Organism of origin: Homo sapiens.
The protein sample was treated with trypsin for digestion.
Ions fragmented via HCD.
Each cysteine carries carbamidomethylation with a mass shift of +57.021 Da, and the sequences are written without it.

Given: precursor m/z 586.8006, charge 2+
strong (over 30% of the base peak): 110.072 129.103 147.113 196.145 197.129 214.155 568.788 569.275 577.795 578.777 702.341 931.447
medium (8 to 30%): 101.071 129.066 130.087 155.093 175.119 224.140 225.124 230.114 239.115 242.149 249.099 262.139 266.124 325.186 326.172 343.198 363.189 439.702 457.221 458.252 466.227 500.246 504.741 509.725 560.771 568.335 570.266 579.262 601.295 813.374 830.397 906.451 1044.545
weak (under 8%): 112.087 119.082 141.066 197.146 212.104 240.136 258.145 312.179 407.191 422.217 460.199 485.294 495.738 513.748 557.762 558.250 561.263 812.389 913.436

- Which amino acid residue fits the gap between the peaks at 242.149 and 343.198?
  Taking the difference yields 101.049, in agreement with threonine (T), residue mass 101.048.

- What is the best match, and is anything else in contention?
  QLTQTTHTDK
Confidence: 99%

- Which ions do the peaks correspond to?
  [(101.07, "a1"), (110.07, "imm(H)"), (129.10, "y1-18"), (130.09, "y1-17"), (147.11, "y1"), (212.10, "TQ-18 internal"), (214.16, "a2"), (224.14, "b2-18"), (225.12, "b2-17"), (230.11, "TQ internal"), (239.12, "TH internal"), (242.15, "b2"), (262.14, "y2"), (325.19, "b3-18"), (326.17, "b3-17"), (343.20, "b3"), (363.19, "y3"), (407.19, "y7-17^2"), (457.22, "y8-18^2"), (466.23, "y8^2"), (500.25, "y4"), (504.74, "b9-18^2"), (513.75, "b9^2"), (577.80, "precursor-18^2"), (601.30, "y5"), (702.34, "y6"), (812.39, "y7-18"), (813.37, "y7-17"), (830.40, "y7"), (913.44, "y8-18"), (931.45, "y8"), (1044.55, "y9")]

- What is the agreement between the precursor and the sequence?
  Using the theoretical m/z of 586.7989, one obtains an error of +2.8 ppm.

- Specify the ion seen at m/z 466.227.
  The m/z 466.227 peak is y8^2, meaning the last 8 residues (TQTTHTDK), charge 2+.